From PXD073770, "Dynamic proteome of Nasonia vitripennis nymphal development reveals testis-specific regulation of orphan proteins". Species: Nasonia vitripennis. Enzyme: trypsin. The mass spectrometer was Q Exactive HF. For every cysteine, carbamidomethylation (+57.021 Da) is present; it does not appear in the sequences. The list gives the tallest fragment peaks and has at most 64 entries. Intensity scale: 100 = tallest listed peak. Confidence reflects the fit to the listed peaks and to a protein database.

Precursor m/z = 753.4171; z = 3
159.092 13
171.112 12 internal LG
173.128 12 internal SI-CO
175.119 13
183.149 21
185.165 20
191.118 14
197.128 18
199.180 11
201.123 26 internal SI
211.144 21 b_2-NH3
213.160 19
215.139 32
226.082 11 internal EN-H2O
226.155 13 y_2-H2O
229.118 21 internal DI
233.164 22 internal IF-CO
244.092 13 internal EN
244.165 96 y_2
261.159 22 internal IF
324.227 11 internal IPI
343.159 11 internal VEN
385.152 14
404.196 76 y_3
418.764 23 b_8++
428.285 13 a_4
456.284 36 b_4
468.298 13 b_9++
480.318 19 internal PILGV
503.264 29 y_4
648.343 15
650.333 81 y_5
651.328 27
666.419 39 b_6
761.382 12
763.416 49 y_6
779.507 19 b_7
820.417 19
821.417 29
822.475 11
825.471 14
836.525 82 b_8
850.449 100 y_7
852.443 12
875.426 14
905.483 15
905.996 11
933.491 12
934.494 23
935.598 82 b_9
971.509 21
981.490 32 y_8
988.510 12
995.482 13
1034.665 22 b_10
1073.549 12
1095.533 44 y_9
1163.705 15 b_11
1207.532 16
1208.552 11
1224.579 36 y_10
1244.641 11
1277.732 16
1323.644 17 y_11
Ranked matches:
  KVDIPILGVVENMSIFVCPK | 0.99
PTMs: only the fixed ones | Chemical formula: C103H172N24O28S2 | Intensity explained: 69% | Bond coverage: 14 of 19